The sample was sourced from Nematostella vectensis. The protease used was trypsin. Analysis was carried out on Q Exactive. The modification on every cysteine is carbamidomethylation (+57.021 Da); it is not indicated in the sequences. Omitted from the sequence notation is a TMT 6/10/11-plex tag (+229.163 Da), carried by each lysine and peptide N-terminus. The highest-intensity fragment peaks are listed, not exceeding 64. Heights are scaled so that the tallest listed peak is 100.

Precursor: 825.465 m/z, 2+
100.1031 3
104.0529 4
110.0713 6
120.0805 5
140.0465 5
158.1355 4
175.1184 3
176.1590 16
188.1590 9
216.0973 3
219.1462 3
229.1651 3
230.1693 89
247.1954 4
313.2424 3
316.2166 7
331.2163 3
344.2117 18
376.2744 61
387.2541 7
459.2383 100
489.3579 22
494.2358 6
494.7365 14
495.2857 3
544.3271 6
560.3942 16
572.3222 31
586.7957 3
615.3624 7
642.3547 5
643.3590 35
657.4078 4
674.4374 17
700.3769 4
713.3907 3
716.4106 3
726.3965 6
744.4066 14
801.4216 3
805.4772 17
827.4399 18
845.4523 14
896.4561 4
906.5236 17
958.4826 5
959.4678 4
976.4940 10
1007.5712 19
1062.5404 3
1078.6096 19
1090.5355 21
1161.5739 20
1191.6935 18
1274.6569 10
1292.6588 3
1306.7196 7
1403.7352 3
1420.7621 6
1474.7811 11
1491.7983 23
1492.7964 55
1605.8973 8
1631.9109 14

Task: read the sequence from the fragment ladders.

The precursor ion (m/z 825.465, charge 2+) has a neutral mass of 1648.915 Da.

y-ion series, C-terminus onward, starting at 19.018 (water plus a proton):
y1 376.2744: +357.2566 = K(+229.16)
y2 489.3579: +113.0835 = L/I
y3 560.3942: +71.0363 = A
y4 674.4374: +114.0432 = N
y5 805.4772: +131.0398 = M
y6 906.5236: +101.0464 = T
y7 1007.5712: +101.0476 = T
y8 1078.6096: +71.0384 = A
y9 1191.6935: +113.0839 = L/I
y10 1306.7196: +115.0261 = D
Spacing between the final y ion and MH+: 343.20 = N with the terminal +229.16

Reading from the N-terminal end, the b series starts at a proton (1.007):
b1 344.2117: +343.2044 = N with the terminal +229.16
b2 459.2383: +115.0266 = D
b3 572.3222: +113.0839 = L/I
b4 643.3590: +71.0368 = A
b5 744.4066: +101.0476 = T
b6 845.4523: +101.0457 = T
b7 976.4940: +131.0417 = M
b8 1090.5355: +114.0415 = N
b9 1161.5739: +71.0384 = A
b10 1274.6569: +113.0830 = L/I
Gap between the last b ion and the whole peptide (MH+, less water): 357.26 = K(+229.16)

The peptide NDLATTMNALK is the match, with a theoretical mass of 1648.922 Da. These steps cannot tell L from I.

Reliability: 99%
Fragment matches: immonium M 104.0529, tag ion 230.1693, a1 316.2166, b1 344.2117, y1 376.2744, b2 459.2383, y2 489.3579, y7-H2O++ 495.2857, a3 544.3271, y3 560.3942, b3 572.3222, a4 615.3624, b4 643.3590, y4-NH3 657.4078, y4 674.4374, a5 716.4106, b5-H2O 726.3965, b5 744.4066, y5 805.4772, b6-H2O 827.4399, b6 845.4523, y6 906.5236, b7-H2O 958.4826, b7-NH3 959.4678, b7 976.4940, y7 1007.5712, a8 1062.5404, y8 1078.6096, b8 1090.5355, b9 1161.5739, y9 1191.6935, b10 1274.6569, y10 1306.7196